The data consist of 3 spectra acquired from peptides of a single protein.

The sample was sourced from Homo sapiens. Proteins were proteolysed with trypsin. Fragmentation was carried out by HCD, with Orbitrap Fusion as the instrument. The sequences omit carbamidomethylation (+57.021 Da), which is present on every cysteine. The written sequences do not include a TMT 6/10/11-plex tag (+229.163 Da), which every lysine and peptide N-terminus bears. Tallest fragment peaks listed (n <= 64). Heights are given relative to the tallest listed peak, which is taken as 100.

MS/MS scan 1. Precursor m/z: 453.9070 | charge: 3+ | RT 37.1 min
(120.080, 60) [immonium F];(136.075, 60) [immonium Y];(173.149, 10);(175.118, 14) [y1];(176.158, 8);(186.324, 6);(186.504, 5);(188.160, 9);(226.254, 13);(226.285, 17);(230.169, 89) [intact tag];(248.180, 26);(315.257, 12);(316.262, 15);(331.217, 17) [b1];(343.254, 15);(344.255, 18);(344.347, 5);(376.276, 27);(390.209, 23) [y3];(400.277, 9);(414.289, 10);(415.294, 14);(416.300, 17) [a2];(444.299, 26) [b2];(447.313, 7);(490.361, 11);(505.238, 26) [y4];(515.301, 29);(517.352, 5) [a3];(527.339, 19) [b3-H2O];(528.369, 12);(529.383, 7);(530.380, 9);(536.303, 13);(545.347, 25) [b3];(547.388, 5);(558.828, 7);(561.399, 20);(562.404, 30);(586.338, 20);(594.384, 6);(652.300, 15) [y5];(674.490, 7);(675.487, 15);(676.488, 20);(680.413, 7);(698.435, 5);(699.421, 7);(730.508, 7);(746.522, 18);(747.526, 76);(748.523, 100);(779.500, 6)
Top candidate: TITYFDSQR, probability 0.99

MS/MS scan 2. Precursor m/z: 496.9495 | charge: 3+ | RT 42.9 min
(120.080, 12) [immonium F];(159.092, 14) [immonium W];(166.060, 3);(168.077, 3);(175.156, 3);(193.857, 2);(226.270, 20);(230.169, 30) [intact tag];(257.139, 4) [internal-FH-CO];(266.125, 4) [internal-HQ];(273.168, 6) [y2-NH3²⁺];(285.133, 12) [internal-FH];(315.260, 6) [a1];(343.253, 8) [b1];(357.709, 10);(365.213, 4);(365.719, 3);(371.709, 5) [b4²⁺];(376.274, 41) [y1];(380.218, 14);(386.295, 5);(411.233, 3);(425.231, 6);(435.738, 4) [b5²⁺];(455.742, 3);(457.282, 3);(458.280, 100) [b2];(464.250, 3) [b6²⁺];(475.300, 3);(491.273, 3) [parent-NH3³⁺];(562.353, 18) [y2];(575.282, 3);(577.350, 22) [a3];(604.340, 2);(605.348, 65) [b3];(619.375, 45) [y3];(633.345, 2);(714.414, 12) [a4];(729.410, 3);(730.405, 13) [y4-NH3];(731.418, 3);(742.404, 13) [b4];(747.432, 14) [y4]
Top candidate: LDFHQGWK, probability 0.99

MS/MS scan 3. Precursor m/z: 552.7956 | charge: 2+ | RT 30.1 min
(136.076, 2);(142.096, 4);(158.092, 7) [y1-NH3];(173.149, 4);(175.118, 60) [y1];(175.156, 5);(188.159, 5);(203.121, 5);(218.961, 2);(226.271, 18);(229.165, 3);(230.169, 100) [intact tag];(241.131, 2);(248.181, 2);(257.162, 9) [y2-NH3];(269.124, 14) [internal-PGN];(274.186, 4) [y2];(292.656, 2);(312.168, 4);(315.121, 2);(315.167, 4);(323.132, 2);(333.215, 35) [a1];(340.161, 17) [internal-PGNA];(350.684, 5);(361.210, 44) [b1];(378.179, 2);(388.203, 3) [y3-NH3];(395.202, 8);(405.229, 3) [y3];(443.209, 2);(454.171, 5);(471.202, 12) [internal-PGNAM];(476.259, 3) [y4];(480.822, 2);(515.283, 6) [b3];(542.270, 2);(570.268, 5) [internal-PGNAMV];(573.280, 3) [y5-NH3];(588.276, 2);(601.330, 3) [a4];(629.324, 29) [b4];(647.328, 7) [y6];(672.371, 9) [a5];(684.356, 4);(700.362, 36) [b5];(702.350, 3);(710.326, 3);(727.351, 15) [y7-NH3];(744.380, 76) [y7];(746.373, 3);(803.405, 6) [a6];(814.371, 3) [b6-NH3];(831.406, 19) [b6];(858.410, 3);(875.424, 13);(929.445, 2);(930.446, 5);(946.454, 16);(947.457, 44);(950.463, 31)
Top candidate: MPGNAMVR, probability 0.99

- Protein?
  Sentrin-specific protease 3 (SENP3, Q9H4L4).

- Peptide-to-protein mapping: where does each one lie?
  MPGNAMVR (370-377), TITYFDSQR (477-485), LDFHQGWK (509-516).

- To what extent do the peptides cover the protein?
  25 of 574 residues (4%).